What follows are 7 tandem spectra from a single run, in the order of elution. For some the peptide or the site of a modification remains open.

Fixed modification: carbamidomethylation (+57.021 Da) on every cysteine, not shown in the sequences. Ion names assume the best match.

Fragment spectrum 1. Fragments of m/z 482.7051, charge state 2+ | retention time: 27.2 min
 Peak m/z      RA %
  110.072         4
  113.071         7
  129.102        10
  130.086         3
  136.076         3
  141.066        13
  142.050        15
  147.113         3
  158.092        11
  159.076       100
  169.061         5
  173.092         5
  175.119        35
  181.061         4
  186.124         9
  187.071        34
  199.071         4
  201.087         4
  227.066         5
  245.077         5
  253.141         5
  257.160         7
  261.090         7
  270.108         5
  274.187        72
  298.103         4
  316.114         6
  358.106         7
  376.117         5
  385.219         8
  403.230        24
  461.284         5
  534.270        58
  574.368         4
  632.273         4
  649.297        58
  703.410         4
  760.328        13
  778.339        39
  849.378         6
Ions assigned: 158.092 (y1-NH3), 159.076 (a2), 169.061 (b2-H2O), 173.092 (int. AE-CO), 175.119 (y1), 187.071 (b2), 201.087 (int. AE), 227.066 (int. ED-H2O), 245.077 (int. ED), 257.160 (y2-NH3), 261.090 (int. ME), 274.187 (y2), 298.103 (b3-H2O), 316.114 (b3), 358.106 (int. EDM-H2O), 376.117 (int. EDM), 385.219 (y3-H2O), 403.230 (y3), 534.270 (y4), 632.273 (y5-NH3), 649.297 (y5), 760.328 (y6-H2O), 778.339 (y6), 849.378 (y7)
Putative peptide: N(deam)AEDMEVR
ID confidence: 99%
Alternatives: nothing close
Elemental formula: C37H61N11O17S; Calculated mass: 963.3968 Da; Neutral mass: 963.396 Da; Residues the ladder does not order: none

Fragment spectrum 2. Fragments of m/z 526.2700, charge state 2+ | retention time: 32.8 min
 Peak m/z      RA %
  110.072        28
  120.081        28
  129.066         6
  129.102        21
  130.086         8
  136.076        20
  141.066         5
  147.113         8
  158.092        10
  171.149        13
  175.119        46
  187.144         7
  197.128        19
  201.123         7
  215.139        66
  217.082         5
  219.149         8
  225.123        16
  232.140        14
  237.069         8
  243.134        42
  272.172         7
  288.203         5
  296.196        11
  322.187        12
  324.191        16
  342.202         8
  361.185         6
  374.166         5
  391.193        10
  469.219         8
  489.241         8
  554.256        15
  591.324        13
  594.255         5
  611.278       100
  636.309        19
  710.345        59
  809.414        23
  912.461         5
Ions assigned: 136.076 (imm. Y), 158.092 (y1-NH3), 175.119 (y1), 215.139 (a2), 217.082 (int. TD), 225.123 (b2-H2O), 243.134 (b2), 324.191 (b3-H2O), 342.202 (b3), 374.166 (y3-NH3), 391.193 (y3), 554.256 (y4), 594.255 (y5-NH3), 611.278 (y5), 710.345 (y6), 809.414 (y7)
Putative peptide: ELVVGYTDR
ID confidence: 90%
Alternatives: nothing close
Elemental formula: C46H74N12O16; Calculated mass: 1050.5346 Da; Neutral mass: 1050.525 Da; Residues the ladder does not order: E1-L2, T7-D8

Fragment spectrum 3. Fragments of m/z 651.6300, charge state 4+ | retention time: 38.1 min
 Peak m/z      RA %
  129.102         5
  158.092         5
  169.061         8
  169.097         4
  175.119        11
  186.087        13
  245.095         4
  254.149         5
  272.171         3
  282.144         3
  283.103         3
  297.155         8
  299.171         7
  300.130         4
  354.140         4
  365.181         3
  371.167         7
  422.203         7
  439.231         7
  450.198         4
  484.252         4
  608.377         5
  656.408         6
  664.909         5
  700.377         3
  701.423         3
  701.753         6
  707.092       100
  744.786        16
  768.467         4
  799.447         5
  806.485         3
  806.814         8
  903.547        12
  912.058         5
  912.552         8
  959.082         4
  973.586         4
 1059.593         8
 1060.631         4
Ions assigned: 158.092 (a2), 169.061 (b2-NH3), 169.097 (int. PA), 175.119 (y1), 186.087 (b2), 283.103 (b3-NH3), 297.155 (int. PAQ), 299.171 (int. NAL), 300.130 (b3), 354.140 (b4-NH3), 371.167 (b4), 484.252 (b5), 608.377 (y17+++), 656.408 (y6), 664.909 (y12++), 707.092 (y20+++), 744.786 (y21+++), 768.467 (y22+++), 806.485 (y23+++), 806.814 (y23+++ 13C), 903.547 (y17-NH3++), 912.058 (y17++), 912.552 (y17++ 13C)
Putative peptide: GQNALPAQPAGLRPPKPPRPASLLR via the M+1 peak
ID confidence: 60%
Alternatives: GQNALPAQ(deam)PAGLRPPKPPRPASLLR (30%)
Deamidation and a 13C precursor both add about 1 Da.
Neutral mass: 2602.491 Da (M+1 peak)

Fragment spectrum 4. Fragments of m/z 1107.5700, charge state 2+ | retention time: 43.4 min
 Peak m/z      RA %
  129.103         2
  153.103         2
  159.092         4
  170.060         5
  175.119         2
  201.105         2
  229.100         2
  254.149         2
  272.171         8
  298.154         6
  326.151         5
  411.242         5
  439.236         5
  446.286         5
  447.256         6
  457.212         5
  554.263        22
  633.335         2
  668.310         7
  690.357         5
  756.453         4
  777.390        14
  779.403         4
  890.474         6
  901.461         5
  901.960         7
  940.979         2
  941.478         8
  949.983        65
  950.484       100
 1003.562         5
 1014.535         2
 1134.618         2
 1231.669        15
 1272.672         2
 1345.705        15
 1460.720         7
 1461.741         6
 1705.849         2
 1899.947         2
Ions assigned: 159.092 (imm. W), 175.119 (y1), 272.171 (y2), 298.154 (b2-NH3), 326.151 (int. PPM), 439.236 (int. PPMI), 457.212 (int. PMID), 554.263 (int. PPMID), 668.310 (int. PPMIDN), 756.453 (y6), 901.461 (y15++), 901.960 (y15++ 13C), 940.979 (y16-H2O++), 941.478 (y16-NH3++), 949.983 (y16++), 950.484 (y16++ 13C), 1134.618 (y9), 1231.669 (y10), 1345.705 (y11), 1460.720 (y12)
Putative peptide: WKPPMIDNPSYQGIWKPR via the M+1 peak
ID confidence: 90%
Alternatives: nothing close
Elemental formula: C104H153N27O25S; Calculated mass: 2212.1252 Da; Neutral mass: 2213.125 Da (M+1 peak); Residues the ladder does not order: W1-K2, P4-I6, S10-Q12, G13-K16

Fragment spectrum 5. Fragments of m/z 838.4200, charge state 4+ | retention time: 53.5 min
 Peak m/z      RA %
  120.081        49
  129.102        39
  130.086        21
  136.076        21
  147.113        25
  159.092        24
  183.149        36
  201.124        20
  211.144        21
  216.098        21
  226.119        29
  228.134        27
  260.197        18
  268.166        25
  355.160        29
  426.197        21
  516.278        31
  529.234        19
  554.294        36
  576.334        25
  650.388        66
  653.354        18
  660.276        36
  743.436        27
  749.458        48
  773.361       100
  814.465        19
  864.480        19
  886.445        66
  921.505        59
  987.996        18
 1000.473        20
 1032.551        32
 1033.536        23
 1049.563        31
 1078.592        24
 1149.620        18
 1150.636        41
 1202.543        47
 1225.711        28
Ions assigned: 120.081 (imm. F), 129.102 (y1-H2O), 130.086 (y1-NH3), 147.113 (y1), 159.092 (imm. W), 228.134 (int. LN), 260.197 (y2), 516.278 (y10-H2O++), 529.234 (b4), 576.334 (y5-NH3), 650.388 (y6), 660.276 (b5), 749.458 (y7), 773.361 (b6), 864.480 (y8), 886.445 (b7), 921.505 (y9), 1049.563 (y10), 1202.543 (b10)
Putative peptide: NREEMLLNSDIFWKPQ(deam)EAVQGDVGSFVLK
ID confidence: 60%
Alternatives: NREEMLLNSDIFWKPQEAVQGDVGSFVLK via the M+1 peak (20%); NREEMLLNSDIFWKPQEAVQ(deam)GDVGSFVLK (5%)
Neutral mass: 3349.651 Da

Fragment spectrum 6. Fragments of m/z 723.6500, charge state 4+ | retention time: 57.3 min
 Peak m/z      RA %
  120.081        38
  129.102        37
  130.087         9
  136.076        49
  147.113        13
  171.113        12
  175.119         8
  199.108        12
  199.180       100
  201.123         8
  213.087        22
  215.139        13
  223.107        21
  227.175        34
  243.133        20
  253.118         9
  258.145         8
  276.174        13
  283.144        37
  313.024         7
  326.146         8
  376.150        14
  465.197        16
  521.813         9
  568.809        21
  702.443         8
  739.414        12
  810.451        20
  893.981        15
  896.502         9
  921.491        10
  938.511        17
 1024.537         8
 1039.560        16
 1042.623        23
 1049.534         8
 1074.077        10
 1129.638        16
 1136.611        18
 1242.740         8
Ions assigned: 120.081 (imm. F), 129.102 (y1-H2O), 130.087 (y1-NH3), 147.113 (y1), 199.180 (a2), 201.123 (int. LS), 213.087 (int. PD), 215.139 (int. IE-CO), 227.175 (b2), 243.133 (int. IE), 258.145 (y2-H2O), 276.174 (int. FK), 521.813 (y9++), 702.443 (y6), 893.981 (y16++), 1024.537 (y18++), 1042.623 (y9), 1074.077 (y19++), 1129.638 (y10), 1242.740 (y11)
Putative peptide: LIIEFKVNFPENGFLSPDKLSLLEK via the M+1 peak
ID confidence: 40%
Alternatives: LIIEFKVN(deam)FPENGFLSPDKLSLLEK (40%); LIIEFKVNFPEN(deam)GFLSPDKLSLLEK (10%)
Neutral mass: 2890.571 Da (M+1 peak)

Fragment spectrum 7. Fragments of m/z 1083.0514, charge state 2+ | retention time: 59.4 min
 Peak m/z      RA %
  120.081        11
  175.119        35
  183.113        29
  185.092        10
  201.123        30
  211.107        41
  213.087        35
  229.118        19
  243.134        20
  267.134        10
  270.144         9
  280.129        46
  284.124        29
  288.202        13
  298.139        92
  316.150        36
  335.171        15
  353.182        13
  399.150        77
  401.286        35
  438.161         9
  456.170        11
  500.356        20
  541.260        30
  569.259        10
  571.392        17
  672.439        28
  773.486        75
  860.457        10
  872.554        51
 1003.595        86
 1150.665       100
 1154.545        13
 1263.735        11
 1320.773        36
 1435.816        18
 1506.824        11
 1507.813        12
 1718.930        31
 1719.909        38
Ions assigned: 120.081 (imm. F), 175.119 (y1), 185.092 (int. PD-CO), 201.123 (a2), 211.107 (b2-H2O), 213.087 (int. PD), 229.118 (b2), 284.124 (int. PDA), 288.202 (y2), 298.139 (b3-H2O), 316.150 (b3), 399.150 (int. PDAD), 401.286 (y3), 456.170 (int. PDADG), 500.356 (y4), 569.259 (int. PDADGL), 571.392 (y5), 672.439 (y6), 773.486 (y7), 872.554 (y8), 1003.595 (y9), 1150.665 (y10), 1320.773 (y12), 1506.824 (y14)
Putative peptide: EVSMPDADGLFMVTTAVIIR
ID confidence: 99%
Alternatives: nothing close
Elemental formula: C95H157N23O30S2; Calculated mass: 2164.0908 Da; Neutral mass: 2164.088 Da; Residues the ladder does not order: E1-V2, M4-D6, A7-D8, G9-L10

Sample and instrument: The sample was prepared from Homo sapiens. Proteins were proteolysed with trypsin. Precursor fragmentation: HCD.